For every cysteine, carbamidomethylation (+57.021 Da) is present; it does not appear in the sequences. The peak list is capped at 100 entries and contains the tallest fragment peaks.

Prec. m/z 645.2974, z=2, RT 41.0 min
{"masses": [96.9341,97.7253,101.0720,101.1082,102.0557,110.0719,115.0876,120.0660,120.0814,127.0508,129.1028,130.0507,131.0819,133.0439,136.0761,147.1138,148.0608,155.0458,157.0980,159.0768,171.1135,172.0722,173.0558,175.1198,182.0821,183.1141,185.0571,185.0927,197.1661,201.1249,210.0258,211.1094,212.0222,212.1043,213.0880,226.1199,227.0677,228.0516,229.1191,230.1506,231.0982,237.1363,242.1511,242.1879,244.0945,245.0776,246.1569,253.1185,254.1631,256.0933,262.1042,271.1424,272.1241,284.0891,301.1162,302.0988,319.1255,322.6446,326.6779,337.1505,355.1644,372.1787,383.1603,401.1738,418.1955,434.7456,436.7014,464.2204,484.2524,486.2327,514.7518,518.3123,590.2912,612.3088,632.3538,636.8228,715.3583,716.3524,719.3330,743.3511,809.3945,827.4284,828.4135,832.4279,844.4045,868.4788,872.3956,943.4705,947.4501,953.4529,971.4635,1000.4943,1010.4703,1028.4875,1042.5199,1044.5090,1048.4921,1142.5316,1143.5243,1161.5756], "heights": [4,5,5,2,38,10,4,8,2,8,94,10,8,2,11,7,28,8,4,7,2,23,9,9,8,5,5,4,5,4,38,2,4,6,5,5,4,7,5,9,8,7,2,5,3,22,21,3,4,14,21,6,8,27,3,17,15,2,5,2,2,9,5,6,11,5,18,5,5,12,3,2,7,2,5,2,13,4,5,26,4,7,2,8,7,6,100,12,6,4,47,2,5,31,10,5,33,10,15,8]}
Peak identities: y(1) +E at 148.0608, y(2) +N at 262.1042, y(3) +G at 319.1255, y(4) +V at 418.1955, b(2) +RP at 254.1631, b(4) +TE at 484.2524, b(5)++ +C at 322.6446, b(6) +V at 743.3511, b(6)++ at 372.1787, b(7) +E at 872.3956, b(7)++ at 436.7014, b(8) +V at 971.4635, b(8)++ at 486.2327, b(9) +G at 1028.4875, b(9)++ at 514.7518, b(10) +N at 1142.5316, y(1)-H2O at 130.0507, y(2)-H2O at 244.0945, y(2)-NH3 at 245.0776, y(3)-H2O at 301.1162, y(3)-NH3 at 302.0988, b(2)-NH3 at 237.1363, b(8)-H2O at 953.4529, b(9)-H2O at 1010.4703, a(6) at 715.3583, a(7) at 844.4045, a(8) at 943.4705, a(9) at 1000.4943, VGN internal at 271.1424, imm E at 102.0557, imm C(cam) at 133.0439
Peptide: RPTECVEVGNE (secure)
Precursor mass error: +6.6 ppm
Explained intensity: 45%
Observed mass: 1288.580 Da
Cleavage: one end was not made by the enzyme
Order taken from the database: R1-P2, T3-E4

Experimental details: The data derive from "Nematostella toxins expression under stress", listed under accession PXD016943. The sample derives from Nematostella vectensis. The sample: material: whole polyps (3 females pooled); strain: North Carolina population; treatment: control (20 °C, normal conditions). Enzymatic digestion was performed using trypsin. For these measurements the instrument was Q Exactive and fragmentation was done by HCD.